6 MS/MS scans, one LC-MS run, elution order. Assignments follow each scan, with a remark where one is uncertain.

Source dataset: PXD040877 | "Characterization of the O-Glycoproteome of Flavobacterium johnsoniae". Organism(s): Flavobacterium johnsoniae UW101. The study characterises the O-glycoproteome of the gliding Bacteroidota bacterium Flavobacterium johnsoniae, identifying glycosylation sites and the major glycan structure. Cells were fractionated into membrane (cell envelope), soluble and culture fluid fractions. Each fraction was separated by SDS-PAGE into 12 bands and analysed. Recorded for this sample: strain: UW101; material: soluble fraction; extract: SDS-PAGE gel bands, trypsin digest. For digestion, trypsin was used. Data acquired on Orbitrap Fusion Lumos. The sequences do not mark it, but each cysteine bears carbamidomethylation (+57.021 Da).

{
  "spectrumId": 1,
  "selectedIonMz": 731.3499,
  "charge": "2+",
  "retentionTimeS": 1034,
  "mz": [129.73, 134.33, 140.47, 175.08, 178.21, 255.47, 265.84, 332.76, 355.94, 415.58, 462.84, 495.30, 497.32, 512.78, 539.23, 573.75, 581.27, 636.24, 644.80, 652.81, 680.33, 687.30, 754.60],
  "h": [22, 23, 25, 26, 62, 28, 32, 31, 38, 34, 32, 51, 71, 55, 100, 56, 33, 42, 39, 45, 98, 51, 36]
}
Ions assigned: nothing assigned
Candidate peptides: no reliable match

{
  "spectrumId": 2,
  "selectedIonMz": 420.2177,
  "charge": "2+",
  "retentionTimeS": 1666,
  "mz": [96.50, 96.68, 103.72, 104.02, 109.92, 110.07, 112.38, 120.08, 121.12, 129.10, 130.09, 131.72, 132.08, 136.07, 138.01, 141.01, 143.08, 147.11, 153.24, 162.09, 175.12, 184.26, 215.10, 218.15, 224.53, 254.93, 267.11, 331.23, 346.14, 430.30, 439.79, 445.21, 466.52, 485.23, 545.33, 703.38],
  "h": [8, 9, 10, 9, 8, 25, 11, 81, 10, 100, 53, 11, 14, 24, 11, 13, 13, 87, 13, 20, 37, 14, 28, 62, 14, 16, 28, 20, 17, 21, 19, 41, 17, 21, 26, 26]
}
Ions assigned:
y1-H2O 129.10
y1 147.11
F immonium 120.08
y2 218.15
y1-NH3 130.09
b4-CH4SO 445.21
a2 267.11
DV internal 215.10
y5 545.33
y4 430.30
y3 331.23
b3-CH4SO 346.14
Candidate peptides: {"M[Oxidation]FDVIAK": "95%"}
Source protein: Dihydropteroate synthase (Fjoh_3497, A5FE55) | Position in protein: 127-133

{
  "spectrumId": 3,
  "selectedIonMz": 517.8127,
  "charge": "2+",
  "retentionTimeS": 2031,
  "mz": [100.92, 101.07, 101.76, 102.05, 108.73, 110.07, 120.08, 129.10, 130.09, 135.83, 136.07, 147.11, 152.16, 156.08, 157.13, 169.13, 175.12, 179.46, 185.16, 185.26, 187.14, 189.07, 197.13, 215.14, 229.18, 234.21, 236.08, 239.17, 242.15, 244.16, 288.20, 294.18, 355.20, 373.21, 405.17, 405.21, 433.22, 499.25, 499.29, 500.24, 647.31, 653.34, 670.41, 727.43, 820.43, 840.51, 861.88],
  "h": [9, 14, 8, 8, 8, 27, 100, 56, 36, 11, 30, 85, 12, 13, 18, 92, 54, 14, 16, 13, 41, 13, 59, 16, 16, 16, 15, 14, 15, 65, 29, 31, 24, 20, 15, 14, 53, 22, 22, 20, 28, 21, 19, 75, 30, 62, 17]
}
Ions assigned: nothing assigned
Candidate peptides: no reliable match

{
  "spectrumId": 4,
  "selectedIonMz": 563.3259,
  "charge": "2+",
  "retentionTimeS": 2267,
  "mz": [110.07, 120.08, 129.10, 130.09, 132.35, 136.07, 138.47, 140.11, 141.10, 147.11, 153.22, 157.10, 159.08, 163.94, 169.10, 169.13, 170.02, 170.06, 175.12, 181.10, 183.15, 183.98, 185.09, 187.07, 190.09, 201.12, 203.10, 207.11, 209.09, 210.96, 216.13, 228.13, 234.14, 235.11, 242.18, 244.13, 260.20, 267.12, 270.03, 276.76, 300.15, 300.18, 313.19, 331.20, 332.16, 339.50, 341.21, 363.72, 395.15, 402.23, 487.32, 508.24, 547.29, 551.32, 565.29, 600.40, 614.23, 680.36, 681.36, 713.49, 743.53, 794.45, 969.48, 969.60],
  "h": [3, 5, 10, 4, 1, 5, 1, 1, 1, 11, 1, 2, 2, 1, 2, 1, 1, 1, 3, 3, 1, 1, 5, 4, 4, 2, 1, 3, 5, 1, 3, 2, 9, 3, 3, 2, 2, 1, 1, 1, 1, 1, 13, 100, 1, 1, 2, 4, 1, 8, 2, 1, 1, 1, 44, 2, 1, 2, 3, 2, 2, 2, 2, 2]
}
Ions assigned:
y1 147.11
y1-H2O 129.10
b2-H2O 209.09
y1-NH3 130.09
y2-H2O 242.18
y6 713.49
y4 487.32
y5 600.40
y2 260.20
b4-H2O 395.15
b5-H2O 508.24
Candidate peptides: {"EPGELLNIIK": "90%"}
Source protein: Histidine kinase-, DNA gyrase B-, and HSP90-like ATPase (Fjoh_3010, A5FFI5) | Position in protein: 583-592

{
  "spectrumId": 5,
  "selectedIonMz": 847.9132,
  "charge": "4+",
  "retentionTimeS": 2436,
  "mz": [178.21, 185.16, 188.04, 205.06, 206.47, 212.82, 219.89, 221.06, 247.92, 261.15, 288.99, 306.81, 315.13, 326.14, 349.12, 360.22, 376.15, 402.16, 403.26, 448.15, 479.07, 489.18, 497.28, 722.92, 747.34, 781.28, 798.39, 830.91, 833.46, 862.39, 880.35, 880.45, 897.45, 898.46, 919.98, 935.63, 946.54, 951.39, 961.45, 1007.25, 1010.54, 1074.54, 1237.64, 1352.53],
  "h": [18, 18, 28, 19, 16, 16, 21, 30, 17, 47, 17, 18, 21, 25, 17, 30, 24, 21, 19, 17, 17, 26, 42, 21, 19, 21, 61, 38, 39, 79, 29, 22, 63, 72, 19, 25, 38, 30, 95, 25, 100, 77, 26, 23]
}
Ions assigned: nothing assigned
Candidate peptides: no confident match

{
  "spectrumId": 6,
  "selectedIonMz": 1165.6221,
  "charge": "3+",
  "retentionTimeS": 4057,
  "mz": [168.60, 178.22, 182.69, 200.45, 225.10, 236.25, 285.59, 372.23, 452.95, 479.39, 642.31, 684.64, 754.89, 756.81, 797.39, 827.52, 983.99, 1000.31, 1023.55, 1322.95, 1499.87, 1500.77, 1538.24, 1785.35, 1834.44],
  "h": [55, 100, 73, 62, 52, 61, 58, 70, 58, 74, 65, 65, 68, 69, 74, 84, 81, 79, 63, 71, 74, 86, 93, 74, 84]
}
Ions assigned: nothing assigned
Candidate peptides: no confident match